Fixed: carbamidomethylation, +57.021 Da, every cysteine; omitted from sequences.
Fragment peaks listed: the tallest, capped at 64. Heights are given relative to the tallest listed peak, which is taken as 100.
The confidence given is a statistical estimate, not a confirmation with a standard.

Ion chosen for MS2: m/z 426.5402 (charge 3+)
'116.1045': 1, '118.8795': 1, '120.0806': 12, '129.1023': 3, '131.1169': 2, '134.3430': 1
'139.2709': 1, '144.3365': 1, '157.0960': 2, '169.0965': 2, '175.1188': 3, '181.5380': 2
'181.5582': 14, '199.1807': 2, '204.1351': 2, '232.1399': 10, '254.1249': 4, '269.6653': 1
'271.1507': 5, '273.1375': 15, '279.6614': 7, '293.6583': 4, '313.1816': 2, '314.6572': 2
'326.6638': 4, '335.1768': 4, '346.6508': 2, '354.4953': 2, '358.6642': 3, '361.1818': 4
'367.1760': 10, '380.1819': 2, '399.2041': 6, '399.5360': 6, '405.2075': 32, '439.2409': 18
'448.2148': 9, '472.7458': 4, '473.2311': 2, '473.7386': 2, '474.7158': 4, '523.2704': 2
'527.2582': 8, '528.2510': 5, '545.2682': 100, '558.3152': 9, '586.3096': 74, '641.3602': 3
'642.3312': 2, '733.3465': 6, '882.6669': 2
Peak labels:
y1+: 175.1188
y2+: 232.1399
y3+: 361.1818
y4+: 448.2148
y5+: 545.2682
y5++: 273.1375
y6++: 346.6508
b2+: 271.1507
b4+: 439.2409
b5+: 586.3096
b5++: 293.6583
b6+: 733.3465
b6++: 367.1760
y5-H2O+: 527.2582
y6-CH4SO++: 314.6572
b2-NH3+: 254.1249
b6-NH3++: 358.6642
a5+: 558.3152
precursor-CH4SO+++: 405.2075
int. PA: 169.0965
imm(F): 120.0806
Best hit: NRPAFM[Oxidation]PSEGR, secure, 99%
Chemical formula: C53H84N18O17S
Theoretical neutral mass: 1276.5983 Da
Matched intensity: 78%
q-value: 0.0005
Precursor neutral mass: 1276.599 Da
Cleavage: one end was not made by the enzyme

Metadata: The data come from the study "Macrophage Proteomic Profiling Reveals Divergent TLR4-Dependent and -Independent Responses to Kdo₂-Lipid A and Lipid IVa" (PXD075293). Organism: Mus musculus. The peptides result from digestion with trypsin. MS/MS on LTQ Orbitrap Elite, fragmentation by HCD.